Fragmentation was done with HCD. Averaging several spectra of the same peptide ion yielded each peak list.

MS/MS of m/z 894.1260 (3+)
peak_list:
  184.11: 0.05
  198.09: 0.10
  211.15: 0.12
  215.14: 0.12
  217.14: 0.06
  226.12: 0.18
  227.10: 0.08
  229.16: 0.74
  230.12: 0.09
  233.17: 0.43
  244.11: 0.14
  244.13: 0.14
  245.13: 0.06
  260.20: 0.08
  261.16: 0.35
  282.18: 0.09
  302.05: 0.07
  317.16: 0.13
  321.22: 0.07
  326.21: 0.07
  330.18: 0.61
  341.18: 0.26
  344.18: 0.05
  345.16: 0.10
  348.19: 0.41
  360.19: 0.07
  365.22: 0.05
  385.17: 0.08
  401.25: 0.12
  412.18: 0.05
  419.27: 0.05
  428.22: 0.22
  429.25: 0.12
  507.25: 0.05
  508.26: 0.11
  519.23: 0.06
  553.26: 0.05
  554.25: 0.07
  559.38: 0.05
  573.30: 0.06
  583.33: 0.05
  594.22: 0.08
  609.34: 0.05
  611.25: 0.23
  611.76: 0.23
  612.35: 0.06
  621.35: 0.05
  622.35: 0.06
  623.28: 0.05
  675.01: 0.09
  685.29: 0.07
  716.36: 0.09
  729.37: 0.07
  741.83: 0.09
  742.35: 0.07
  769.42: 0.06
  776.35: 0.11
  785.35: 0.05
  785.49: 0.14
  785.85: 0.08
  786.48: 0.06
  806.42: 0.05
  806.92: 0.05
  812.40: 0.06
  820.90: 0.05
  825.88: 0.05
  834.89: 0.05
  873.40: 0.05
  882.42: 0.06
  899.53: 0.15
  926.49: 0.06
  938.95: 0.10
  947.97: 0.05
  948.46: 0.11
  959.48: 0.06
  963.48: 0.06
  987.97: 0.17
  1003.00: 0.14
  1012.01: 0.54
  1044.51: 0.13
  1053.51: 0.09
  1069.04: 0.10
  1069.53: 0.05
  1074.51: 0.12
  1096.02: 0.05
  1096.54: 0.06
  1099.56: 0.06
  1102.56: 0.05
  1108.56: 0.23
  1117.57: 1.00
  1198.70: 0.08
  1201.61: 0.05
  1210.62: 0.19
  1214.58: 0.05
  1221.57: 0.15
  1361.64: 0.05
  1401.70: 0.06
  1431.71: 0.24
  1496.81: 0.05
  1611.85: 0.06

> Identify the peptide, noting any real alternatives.
LFSVPNPGAADDFLSVINPESLVIK, carrying a potassium ion in place of a proton (+37.956 Da) at an undetermined site (firm, 99%)

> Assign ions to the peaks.
int. PGA 226.12
int. PE 227.10
a2 233.17
y2 260.20
b2 261.16
b3-H2O 330.18
b3 348.19
int. PGAAD 412.18
b4-H2O 429.25
int. PNPGAA 508.26
y5 559.38
y7 785.49
y14++ 806.42
y14++ 13C 806.92
y8 899.53
y17-NH3++ 926.49
y18++ 963.48
y19-H2O++ 1003.00
y19++ 1012.01
y20++ 1069.04
b11 1069.53
y21-H2O++ 1108.56
y21++ 1117.57
y11 1198.70
y23-H2O++ 1201.61
y23++ 1210.62
y14 1611.85